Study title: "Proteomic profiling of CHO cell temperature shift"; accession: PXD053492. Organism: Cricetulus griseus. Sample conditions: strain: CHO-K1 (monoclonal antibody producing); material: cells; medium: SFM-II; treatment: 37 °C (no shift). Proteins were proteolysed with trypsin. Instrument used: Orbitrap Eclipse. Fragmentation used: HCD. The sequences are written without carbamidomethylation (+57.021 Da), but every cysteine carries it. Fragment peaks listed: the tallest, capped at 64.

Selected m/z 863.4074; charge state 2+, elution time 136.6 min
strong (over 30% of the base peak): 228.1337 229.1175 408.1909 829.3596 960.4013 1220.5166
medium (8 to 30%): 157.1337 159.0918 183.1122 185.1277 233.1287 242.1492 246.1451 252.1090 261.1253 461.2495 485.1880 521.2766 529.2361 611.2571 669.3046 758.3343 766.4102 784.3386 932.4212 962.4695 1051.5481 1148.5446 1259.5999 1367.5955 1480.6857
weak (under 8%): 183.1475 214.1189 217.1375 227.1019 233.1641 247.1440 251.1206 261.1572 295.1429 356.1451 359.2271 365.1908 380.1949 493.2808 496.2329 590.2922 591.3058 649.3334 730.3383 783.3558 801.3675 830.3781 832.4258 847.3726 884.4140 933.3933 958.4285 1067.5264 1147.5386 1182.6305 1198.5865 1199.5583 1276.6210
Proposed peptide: HNIMDFAMPYFIQV
Confidence: firm
Molecular formula: C81H116N18O20S2
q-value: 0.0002
Neutral mass: 1724.800 Da
Specificity: one end was not made by the enzyme
Stretches of unproven order: H1-N2, Q13-V14
Identified fragments: 228.1337 y2-H2O, 229.1175 y2-NH3, 233.1641 int(FI-CO), 242.1492 int(IQ), 246.1451 y2, 252.1090 b2, 261.1572 int(FI), 359.2271 y3, 365.1908 b3, 408.1909 int(PYF), 496.2329 b4, 521.2766 int(PYFI), 529.2361 b9++, 611.2571 b5, 649.3334 int(PYFIQ), 758.3343 b6, 766.4102 y6, 801.3675 a7, 829.3596 b7, 960.4013 b8, 1220.5166 b10, 1367.5955 b11, 1480.6857 b12